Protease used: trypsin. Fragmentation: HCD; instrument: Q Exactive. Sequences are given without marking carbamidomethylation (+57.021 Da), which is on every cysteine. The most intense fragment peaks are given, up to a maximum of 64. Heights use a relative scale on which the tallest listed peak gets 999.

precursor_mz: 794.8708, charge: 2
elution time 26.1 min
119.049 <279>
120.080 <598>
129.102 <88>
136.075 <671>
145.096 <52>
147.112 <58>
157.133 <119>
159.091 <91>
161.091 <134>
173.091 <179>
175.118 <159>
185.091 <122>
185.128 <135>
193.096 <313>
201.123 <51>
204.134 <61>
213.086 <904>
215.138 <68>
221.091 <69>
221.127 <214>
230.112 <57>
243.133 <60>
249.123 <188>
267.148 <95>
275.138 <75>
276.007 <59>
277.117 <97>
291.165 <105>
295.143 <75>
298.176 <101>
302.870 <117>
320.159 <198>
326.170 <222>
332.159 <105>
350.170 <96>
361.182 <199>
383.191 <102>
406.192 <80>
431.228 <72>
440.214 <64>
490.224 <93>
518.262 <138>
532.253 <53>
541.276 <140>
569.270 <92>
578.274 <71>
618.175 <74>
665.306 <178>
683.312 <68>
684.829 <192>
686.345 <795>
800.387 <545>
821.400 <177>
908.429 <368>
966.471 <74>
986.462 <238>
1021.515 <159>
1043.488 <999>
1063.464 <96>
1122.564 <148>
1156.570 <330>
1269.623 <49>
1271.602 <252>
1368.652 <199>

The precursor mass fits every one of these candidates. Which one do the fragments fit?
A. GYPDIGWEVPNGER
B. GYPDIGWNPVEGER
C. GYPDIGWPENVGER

The answer is GYPDIGWNPVEGER, option B.

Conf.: 99%
Labelled peaks:
ion	m/z
y9+	1043.488
int(PD)	213.086
y6+	686.345
imm Y	136.075
y7+	800.387
y10+	1156.570
a2+	193.096
y11+	1271.602
y8+	986.462
int(PDI)	326.170
y12+	1368.652
y3+	361.182
y12++	684.829
y1+	175.118
int(PD-CO)	185.091
int(PDIG)	383.191
y4+	490.224
int(PDIGW)	569.270
imm W	159.091
b2+	221.091
int(PDIGWN)	683.312
int(NPVE)	440.214
Apparently also in the isolation window: TAFFTISGVSTADSGK, 2+, precursor 794.89. Ions: y1+ 147.112, b2+ 173.091, y2+ 204.134, y3+ 291.165, b3+ 320.159, y4+ 406.192, y6+ 578.274, y7+ 665.306, y9+ 821.400, y10+ 908.429, y11+ 1021.515, y12+ 1122.564, y13+ 1269.623